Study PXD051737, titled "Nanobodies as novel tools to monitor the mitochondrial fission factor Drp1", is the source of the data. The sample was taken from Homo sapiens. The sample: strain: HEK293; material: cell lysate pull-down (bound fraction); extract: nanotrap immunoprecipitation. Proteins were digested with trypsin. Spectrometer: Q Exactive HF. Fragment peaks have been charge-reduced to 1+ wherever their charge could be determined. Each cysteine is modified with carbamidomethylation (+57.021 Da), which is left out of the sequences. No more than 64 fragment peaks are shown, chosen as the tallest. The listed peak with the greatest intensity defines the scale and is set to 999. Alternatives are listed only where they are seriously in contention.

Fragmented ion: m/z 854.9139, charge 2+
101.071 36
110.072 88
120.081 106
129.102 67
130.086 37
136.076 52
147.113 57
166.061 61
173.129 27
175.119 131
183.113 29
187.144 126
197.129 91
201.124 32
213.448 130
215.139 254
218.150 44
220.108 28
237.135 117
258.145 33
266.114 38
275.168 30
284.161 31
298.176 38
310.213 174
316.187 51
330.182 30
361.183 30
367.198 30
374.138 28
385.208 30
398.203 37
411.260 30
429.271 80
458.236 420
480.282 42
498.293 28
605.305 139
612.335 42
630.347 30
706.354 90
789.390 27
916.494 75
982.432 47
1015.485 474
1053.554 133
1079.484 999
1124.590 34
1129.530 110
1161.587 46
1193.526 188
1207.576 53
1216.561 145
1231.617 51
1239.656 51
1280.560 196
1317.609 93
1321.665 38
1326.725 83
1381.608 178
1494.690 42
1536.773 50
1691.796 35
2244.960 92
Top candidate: LTITSNPEM(ox)TFPGER, 99%
Mods: oxidation on M9; Theoretical neutral mass: 1707.8138 Da; Mass error: -0.3 ppm; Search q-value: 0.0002; Precursor neutral mass: 1707.813 Da
Marked peaks:
101.071 36 ?
110.072 88 ?
120.081 106 imm(F)
129.102 67 ?
130.086 37 ?
136.076 52 ?
147.113 57 ?
166.061 61 ?
173.129 27 ?
175.119 131 y(1)
183.113 29 ?
187.144 126 a(2)
197.129 91 b(2)-H2O
201.124 32 ?
213.448 130 ?
215.139 254 b(2)
218.150 44 ?
220.108 28 ?
237.135 117 ?
258.145 33 ?
266.114 38 ?
275.168 30 ?
284.161 31 ?
298.176 38 TIT-H2O internal
310.213 174 b(3)-H2O
316.187 51 TIT internal
330.182 30 ?
361.183 30 y(3)
367.198 30 ?
374.138 28 PEM(ox) internal
385.208 30 ?
398.203 37 ?
411.260 30 b(4)-H2O
429.271 80 b(4)
458.236 420 y(4)
480.282 42 ?
498.293 28 b(5)-H2O
605.305 139 y(5)
612.335 42 b(6)-H2O
630.347 30 b(6)
706.354 90 y(6)
789.390 27 y(7)-CH4SO
916.494 75 ?
982.432 47 y(8)
1015.485 474 y(9)-CH4SO
1053.554 133 ?
1079.484 999 y(9)
1124.590 34 ?
1129.530 110 y(10)-CH4SO
1161.587 46 ?
1193.526 188 y(10)
1207.576 53 ?
1216.561 145 y(11)-CH4SO
1231.617 51 ?
1239.656 51 ?
1280.560 196 y(11)
1317.609 93 y(12)-CH4SO
1321.665 38 ?
1326.725 83 ?
1381.608 178 y(12)
1494.690 42 y(13)
1536.773 50 ?
1691.796 35 ?
2244.960 92 ?